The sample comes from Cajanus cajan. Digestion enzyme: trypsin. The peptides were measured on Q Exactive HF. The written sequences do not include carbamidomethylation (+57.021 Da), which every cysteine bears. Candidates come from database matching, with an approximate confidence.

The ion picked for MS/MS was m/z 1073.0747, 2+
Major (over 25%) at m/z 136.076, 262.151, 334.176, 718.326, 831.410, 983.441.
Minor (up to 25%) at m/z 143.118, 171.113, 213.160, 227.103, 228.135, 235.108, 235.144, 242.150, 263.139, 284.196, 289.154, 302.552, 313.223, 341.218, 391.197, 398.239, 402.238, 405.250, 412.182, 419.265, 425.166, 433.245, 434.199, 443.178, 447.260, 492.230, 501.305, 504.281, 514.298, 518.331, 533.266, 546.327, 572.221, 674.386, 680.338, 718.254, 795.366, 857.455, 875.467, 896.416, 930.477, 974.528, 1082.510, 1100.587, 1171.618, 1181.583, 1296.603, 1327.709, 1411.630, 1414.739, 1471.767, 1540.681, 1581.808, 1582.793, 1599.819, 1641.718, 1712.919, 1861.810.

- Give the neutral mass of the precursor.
  Computed: 2144.135 Da. Method: (m/z − 1.00728) × 2.

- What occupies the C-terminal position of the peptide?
  K (lysine).

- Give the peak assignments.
  136.076: imm. Y | 143.118: a2 | 171.113: b2 | 213.160: int VL | 227.103: int PE | 228.135: int GVA | 235.108: int AY | 235.144: int YV-CO | 242.150: int LQ | 263.139: int YV | 334.176: b3 | 398.239: int VLQG | 405.250: a4 | 433.245: b4 | 443.178: int PESE | 447.260: int AYVL | 492.230: y4 | 518.331: a5 | 546.327: b5 | 572.221: int PESEE | 674.386: b6 | 718.326: y6 | 831.410: y7 | 857.455: b9-H2O | 875.467: b9 | 930.477: y8 | 974.528: b10 | 1100.587: y10 | 1171.618: y11 | 1327.709: y13 | 1414.739: y14 | 1471.767: y15 | 1581.808: y16-H2O | 1582.793: y16-NH3 | 1599.819: y16 | 1712.919: y17

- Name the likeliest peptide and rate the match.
  VAYVLQGSGVAGIVLPESEEK (high, 99%)
Looks chimeric with: GILGYTEDDVVSTDFVGDSR (2+, m/z 1073.00): 262.151: y2 | 284.196: b3 | 341.218: b4 | 434.199: y4 | 504.281: b5 | 533.266: y5 | 680.338: y6 | 795.366: y7 | 896.416: y8 | 983.441: y9 | 1082.510: y10 | 1181.583: y11 | 1296.603: y12 | 1411.630: y13 | 1540.681: y14 | 1641.718: y15 | 1861.810: y17